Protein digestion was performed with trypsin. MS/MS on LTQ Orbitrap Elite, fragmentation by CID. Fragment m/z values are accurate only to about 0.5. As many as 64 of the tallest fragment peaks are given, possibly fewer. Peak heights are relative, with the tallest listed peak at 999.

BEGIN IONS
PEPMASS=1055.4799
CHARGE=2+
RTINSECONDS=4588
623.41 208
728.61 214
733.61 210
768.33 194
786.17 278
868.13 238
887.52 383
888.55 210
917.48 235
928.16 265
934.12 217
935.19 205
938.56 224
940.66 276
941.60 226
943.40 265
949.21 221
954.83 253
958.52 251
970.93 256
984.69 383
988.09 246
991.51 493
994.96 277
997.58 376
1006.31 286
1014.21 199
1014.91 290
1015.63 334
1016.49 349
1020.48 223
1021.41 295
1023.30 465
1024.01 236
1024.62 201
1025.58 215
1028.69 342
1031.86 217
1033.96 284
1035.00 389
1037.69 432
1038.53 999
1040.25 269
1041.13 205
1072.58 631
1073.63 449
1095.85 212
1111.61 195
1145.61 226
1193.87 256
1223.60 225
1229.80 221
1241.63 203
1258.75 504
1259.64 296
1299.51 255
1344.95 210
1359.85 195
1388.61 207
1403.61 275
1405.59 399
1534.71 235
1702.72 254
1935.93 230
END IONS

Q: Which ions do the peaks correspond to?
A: 1038.53 = b8, 1072.58 = y10, 1258.75 = y11, 1073.63 = y10 M+1, 1405.59 = y12, 887.52 = y7, 1015.63 = y9, 1259.64 = y11 M+1, 958.52 = y8, 868.13 = y15++, 1534.71 = y13, 1935.93 = b17, 1223.60 = b11, 1020.48 = b8-H2O, 888.55 = y7 M+1, 623.41 = y5, 1388.61 = y12-NH3, 1241.63 = y11-NH3, 768.33 = y6-H2O or y13++

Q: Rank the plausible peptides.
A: DLFSLEM[+15.9949]WGGATYDVAYR (0.99)

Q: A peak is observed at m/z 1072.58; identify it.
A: The peak at m/z 1072.58 is the ion y10, which here means the last 10 residues (GGATYDVAYR), charge 1+.